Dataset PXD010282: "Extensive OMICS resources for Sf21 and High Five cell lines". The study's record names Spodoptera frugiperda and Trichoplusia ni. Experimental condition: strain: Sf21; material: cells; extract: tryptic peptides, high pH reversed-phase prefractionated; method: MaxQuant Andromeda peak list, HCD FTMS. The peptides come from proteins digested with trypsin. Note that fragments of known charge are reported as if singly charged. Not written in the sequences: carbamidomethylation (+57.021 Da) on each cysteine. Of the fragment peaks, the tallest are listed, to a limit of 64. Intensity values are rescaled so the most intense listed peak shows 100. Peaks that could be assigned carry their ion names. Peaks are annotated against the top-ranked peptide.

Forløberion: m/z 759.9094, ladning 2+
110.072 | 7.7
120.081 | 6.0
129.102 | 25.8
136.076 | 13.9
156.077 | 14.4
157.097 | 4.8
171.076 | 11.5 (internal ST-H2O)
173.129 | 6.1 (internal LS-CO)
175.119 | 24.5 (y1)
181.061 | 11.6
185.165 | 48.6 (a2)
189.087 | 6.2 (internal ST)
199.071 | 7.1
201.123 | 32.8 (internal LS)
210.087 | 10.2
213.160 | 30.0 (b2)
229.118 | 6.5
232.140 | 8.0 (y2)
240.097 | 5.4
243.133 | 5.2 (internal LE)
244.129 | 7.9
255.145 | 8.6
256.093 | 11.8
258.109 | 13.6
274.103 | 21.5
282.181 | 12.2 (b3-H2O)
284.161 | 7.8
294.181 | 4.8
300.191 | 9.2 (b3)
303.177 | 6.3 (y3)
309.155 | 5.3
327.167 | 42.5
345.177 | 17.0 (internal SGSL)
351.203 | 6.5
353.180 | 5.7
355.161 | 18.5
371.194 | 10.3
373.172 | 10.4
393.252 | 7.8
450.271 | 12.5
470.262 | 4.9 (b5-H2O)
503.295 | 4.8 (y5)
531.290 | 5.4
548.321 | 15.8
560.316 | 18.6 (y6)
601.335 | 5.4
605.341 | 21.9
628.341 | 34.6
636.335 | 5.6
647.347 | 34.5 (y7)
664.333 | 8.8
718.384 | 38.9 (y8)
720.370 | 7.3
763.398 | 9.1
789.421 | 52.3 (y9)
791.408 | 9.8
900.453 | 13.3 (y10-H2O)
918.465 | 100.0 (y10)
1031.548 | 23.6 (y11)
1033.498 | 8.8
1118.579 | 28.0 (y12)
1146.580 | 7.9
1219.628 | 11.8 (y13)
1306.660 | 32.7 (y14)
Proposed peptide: VLSTSLEAASGSLAGR
Match probability: 99%
PTMs: none; Calculated mass: 1517.8049 Da; Error: -0.5 ppm; Matched intensity: 56%; Backbone bonds with an ion: 13 of 15; Order not fixed by the main ion series: V1-L2, S12-L13